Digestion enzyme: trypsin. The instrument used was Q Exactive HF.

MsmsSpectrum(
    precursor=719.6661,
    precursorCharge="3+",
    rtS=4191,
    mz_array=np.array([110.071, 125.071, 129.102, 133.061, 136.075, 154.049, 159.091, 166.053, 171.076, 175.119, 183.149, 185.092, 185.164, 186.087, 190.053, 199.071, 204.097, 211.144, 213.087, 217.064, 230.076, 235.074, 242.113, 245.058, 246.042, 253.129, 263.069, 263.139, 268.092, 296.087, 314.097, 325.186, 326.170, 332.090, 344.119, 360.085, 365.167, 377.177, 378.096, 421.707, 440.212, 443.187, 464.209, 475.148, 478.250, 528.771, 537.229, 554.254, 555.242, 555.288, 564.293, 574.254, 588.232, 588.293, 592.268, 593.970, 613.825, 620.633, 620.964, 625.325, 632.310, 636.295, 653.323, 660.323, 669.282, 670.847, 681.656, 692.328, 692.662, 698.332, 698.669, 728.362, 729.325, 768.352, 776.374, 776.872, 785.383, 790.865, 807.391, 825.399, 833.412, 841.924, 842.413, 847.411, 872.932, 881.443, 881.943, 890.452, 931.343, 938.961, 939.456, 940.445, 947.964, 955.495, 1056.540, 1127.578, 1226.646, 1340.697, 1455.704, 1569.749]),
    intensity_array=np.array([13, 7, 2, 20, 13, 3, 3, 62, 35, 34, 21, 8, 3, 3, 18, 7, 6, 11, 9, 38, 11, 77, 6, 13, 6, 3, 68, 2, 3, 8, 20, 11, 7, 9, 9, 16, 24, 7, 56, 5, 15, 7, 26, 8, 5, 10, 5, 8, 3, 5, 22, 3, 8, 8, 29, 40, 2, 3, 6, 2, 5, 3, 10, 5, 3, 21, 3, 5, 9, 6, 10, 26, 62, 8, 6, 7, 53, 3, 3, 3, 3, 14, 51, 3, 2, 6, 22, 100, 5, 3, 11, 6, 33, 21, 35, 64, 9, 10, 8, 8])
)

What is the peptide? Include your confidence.
N(deam)M(ox)DPLNDNVATLLHQSSDR, probability 0.99

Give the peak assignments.
175.12	y1
377.18	y3
464.21	y4
592.27	y5
729.33	y6
365.17	y6++
842.41	y7
421.71	y7++
955.50	y8
478.25	y8++
1056.54	y9
528.77	y9++
1127.58	y10
564.29	y10++
1226.65	y11
613.83	y11++
1340.70	y12
670.85	y12++
1455.70	y13
728.36	y13++
1569.75	y14
785.38	y14++
841.92	y15++
890.45	y16++
593.97	y16+++
947.96	y17++
632.31	y17+++
263.07	b2
378.10	b3
475.15	b4
588.23	b5
931.34	b8
574.25	y5-H2O
555.29	y10-H2O++
776.37	y14-H2O++
776.87	y14-NH3++
833.41	y15-NH3++
881.44	y16-H2O++
881.94	y16-NH3++
938.96	y17-H2O++
939.46	y17-NH3++
199.07	b2-CH4SO
245.06	b2-H2O
246.04	b2-NH3
314.10	b3-CH4SO
360.09	b3-H2O
235.07	a2
698.33	precursor-CH4SO+++
183.15	int. PL-CO
185.09	int. DP-CO
211.14	int. PL
213.09	int. DP
230.08	int. ND
325.19	int. PLN
326.17	int. DPL
344.12	int. NDN
440.21	int. DPLN
443.19	int. NDNV
554.25	int. PLNDN
653.32	int. PLNDNV
110.07	immonium H
698.67	precursor-CH4SO+++ M+1